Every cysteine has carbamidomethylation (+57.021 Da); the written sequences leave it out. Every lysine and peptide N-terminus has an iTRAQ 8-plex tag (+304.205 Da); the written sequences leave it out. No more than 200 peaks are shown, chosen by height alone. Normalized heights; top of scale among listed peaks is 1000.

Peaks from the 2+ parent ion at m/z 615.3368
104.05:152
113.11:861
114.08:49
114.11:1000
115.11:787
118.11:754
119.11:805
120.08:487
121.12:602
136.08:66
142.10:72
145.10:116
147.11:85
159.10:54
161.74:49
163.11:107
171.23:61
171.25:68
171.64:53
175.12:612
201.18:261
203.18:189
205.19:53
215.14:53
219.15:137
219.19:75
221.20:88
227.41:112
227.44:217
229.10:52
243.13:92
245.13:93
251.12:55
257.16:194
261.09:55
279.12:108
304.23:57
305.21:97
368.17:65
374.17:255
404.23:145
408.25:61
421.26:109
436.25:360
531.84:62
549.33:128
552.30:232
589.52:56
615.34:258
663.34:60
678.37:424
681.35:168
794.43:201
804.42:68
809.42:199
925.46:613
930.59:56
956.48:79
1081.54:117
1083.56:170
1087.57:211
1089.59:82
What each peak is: y1 +R = 175.12; y3 +FV = 421.26; y4 +M = 552.30; y5 +E = 681.35; y6 +I = 794.43; b1 +M = 436.25; b2 +I = 549.33; b3 +E = 678.37; b4 +M = 809.42; b5 +F = 956.48; y2-NH3 = 257.16; y3-NH3 = 404.23; y5-H2O = 663.34; a1 = 408.25; internal IE-CO = 215.14; internal IE = 243.13; internal MF-CO = 251.12; internal MF = 279.12; internal IEM = 374.17; immonium M = 104.05; tag ion = 305.21; reporter = 113.11; reporter = 114.11; reporter = 115.11; reporter = 118.11; reporter = 119.11; reporter = 121.12
Matches:
1. MIEMFVR | very strong
Precursor mass error: -2.0 ppm; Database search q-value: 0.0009; Protein: BRISC and BRCA1-A complex member 1 (BABAM1, A0A452G0F2); Organism: Capra hircus; Observed mass: 1228.659 Da; Residues whose order the peaks leave open: none

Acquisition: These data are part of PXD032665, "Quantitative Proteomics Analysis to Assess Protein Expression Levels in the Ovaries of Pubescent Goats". Source organism: Capra hircus. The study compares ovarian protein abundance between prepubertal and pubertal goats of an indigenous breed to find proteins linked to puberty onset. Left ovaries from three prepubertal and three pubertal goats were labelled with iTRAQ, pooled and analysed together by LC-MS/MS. Sample conditions: strain: Anhui white goat; material: ovary; itraq mix: prepubertal and pubertal ovaries. Peptides were generated by digestion with trypsin. Acquisition was done on Q Exactive HF.